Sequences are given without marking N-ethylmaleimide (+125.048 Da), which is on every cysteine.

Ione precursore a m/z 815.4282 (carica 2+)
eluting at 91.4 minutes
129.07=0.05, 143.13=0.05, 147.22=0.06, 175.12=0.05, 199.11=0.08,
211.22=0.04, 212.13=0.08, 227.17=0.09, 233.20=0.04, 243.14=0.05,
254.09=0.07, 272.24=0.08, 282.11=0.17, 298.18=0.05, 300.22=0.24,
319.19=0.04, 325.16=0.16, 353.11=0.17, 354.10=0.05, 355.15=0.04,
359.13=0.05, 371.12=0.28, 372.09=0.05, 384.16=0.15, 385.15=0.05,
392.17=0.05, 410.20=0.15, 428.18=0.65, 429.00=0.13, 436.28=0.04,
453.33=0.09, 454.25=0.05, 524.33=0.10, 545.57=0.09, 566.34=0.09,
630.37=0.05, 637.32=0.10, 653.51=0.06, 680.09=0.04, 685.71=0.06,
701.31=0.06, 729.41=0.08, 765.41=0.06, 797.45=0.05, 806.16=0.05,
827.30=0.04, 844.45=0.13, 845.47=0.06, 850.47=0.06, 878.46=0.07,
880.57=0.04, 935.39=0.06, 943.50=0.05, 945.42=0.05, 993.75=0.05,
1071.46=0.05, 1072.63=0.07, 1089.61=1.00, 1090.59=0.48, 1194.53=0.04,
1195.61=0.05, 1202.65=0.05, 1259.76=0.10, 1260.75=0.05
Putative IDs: {"[Delta:H(2)C(2)]-DGTAGIPNLQLYDVK": "more likely than not, 80%", "something else": "less likely, 20%"}
Observed mass: 1628.842 Da
Fragment matches:
129.07 y1-H2O
147.22 y1
199.11 b2
272.24 a3
282.11 b3-H2O
300.22 b3
353.11 b4-H2O
371.12 b4
372.09 b4 13C
410.20 b5-H2O
428.18 b5
429.00 b5 13C
524.33 y4
545.57 y9^2
630.37 y11^2
637.32 y5
765.41 y6
878.46 y7
1072.63 y9-NH3
1089.61 y9
1090.59 y9 13C
1202.65 y10
1259.76 y11
1260.75 y11 13C

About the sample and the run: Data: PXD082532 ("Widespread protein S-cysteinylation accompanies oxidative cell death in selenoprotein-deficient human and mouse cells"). Species listed for the study: Homo sapiens and Mus musculus. In situ TCA precipitation, lysis with NEM thiol blocking, acetone re-precipitation, in-gel trypsin digestion; C18 nanoLC 130-min gradient, Orbitrap Fusion Lumos with FAIMS (-40/-55/-70 V), DDA with HCD and ion-trap MS2. Sample conditions: extract: in-gel tryptic digest. Protein digestion was performed with trypsin. Data were collected with HCD fragmentation on Orbitrap Fusion Lumos. Fragment masses are of low resolution, good to about 0.5 m/z.